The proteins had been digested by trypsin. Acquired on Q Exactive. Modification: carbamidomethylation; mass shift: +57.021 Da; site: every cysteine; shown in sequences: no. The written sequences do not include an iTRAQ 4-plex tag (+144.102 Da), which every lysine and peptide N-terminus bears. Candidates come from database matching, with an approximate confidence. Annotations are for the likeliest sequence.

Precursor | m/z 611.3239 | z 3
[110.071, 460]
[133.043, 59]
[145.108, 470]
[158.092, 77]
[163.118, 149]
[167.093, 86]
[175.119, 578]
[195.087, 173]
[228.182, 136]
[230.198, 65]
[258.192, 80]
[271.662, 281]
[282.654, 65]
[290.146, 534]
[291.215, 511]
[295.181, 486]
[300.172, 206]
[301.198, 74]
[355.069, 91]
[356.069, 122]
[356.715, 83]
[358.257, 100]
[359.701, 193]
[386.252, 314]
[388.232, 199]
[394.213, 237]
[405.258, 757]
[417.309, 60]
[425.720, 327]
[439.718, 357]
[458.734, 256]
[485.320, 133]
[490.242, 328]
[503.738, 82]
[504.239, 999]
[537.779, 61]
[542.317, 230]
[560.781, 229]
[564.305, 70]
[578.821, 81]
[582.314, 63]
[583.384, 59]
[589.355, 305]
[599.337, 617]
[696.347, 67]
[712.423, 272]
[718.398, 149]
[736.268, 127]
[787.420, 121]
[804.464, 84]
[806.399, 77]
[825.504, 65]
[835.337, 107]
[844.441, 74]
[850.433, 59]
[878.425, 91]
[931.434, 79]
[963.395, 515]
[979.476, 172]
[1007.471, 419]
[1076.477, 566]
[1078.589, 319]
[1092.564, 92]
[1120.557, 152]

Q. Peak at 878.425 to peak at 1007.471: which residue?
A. Between the peaks lies a gap of 129.046, matching glutamate (E), for which the residue mass is 129.043.

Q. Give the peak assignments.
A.
ion	m/z
imm(H)	110.07
imm(C(cam))	133.04
cleaved tag	145.11
internal GH-28	167.09
internal GH	195.09
y3^2+	271.66
y1	291.22
b3^2+	295.18
y4^2+	300.17
y5^2+	356.72
b4^2+	359.70
y2-17	388.23
y2	405.26
b1	417.31
b5^2+	439.72
b6^2+	504.24
y3	542.32
b7^2+	560.78
y4-17	582.31
b3	589.36
y4	599.34
y5	712.42
b4	718.40
y6	825.50
a5	850.43
b5	878.43
a6	979.48
b6	1007.47
a7	1092.56
b7	1120.56

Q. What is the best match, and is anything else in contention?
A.
1. KGDECELLGHNK (fairly confident, 90%)

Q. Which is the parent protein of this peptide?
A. Elongation factor Tu, mitochondrial (Tufm, Q8BFR5), residues 286 to 297.